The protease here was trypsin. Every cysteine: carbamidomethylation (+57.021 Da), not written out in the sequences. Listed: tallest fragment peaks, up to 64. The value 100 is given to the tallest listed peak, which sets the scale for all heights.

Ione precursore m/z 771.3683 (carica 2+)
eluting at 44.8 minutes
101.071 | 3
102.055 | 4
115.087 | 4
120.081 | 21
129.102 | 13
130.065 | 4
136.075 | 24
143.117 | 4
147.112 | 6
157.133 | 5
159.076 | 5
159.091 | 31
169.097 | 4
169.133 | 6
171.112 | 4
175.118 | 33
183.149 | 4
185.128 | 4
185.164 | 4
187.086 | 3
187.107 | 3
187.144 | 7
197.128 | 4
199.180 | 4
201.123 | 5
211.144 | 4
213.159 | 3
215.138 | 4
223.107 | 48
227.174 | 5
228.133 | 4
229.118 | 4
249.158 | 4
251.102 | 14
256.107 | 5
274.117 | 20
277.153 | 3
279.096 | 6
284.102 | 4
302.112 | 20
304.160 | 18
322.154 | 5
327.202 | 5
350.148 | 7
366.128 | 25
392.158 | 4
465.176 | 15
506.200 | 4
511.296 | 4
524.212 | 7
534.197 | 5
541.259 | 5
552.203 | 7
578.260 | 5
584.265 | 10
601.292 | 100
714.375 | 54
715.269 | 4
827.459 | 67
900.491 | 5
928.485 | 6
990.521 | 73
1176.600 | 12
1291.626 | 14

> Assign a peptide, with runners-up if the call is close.
SYDWYLLPAEER (secure)

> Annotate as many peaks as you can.
y5 at 601.292, y8 at 990.521, y7 at 827.459, y6 at 714.375, a2 at 223.107, y1 at 175.118, imm. W at 159.091, b3 at 366.128, imm. Y at 136.075, internal-DW at 302.112, internal-DW-CO at 274.117, y2 at 304.160, internal-YDW at 465.176, b2 at 251.102, y10 at 1291.626, y9 at 1176.600, y5-NH3 at 584.265, b4 at 552.203, internal-WY at 350.148, a4 at 524.212, internal-YD at 279.096, internal-DWYL at 578.260, internal-WY-CO at 322.154, b4-H2O at 534.197, internal-LL at 227.174, internal-LL-CO at 199.180, internal-LP-CO at 183.149, imm. E at 102.055, internal-YL-CO at 249.158, b5 at 715.269, internal-PA at 169.097, internal-LP at 211.144, internal-YL at 277.153

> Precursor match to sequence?
The calculated m/z comes out at 771.3672, for an error of +1.5 ppm.

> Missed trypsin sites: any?
No missed sites.